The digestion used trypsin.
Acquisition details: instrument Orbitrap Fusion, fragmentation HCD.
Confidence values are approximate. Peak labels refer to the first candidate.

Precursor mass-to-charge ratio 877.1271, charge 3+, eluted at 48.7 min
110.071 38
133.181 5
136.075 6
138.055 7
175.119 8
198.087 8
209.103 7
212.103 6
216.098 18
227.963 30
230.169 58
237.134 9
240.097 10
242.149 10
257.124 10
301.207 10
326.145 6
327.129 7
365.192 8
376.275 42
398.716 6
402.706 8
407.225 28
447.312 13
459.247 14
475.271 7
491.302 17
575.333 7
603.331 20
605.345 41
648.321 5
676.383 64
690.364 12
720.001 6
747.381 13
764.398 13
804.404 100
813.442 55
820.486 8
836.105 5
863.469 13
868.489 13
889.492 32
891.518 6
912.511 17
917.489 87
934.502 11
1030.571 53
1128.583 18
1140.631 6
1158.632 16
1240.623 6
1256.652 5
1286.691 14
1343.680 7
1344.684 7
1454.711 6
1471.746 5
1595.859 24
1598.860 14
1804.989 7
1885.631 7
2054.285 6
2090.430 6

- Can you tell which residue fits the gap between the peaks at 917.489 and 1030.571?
  Here the gap is 113.082, a match for leucine or isoleucine (L/I) with its residue mass of 113.084.

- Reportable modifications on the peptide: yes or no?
  Modified: yes (a TMT 6/10/11-plex tag on the N-terminus and a TMT 6/10/11-plex tag on K21).

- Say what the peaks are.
  376.275 y1 +K[TMT6plex]
491.302 y2 +D
605.345 y3 +N
676.383 y4 +A
813.442 y5 +H
407.225 y5++
912.511 y6 +V
1128.583 y8 +SE
1256.652 y9 +Q
1343.680 y10 +S
1471.746 y11 +Q
301.207 b1 +[TMT6plex]-A
475.271 b3 +SS
603.331 b4 +Q
690.364 b5 +S
747.381 b6 +G
804.404 b7 +G
917.489 b8 +I
1030.571 b9 +I
1158.632 b10 +Q
1286.691 b11 +Q
1454.711 y11-NH3
1140.631 b10-H2O
575.333 a4
889.492 a8
198.087 int. SQ-H2O
209.103 int. HA
216.098 int. SQ
237.134 int. VH
242.149 int. IQ
257.124 int. QQ
110.071 Imm-H
230.169 tag ion
1344.684 y10 isotope

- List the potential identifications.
  [TMT6plex]-ASSQSGGIIQQSQSEVHANDK[TMT6plex] (very strong)

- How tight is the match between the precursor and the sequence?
  The theoretical m/z is 877.1242, which gives an error of +3.3 ppm.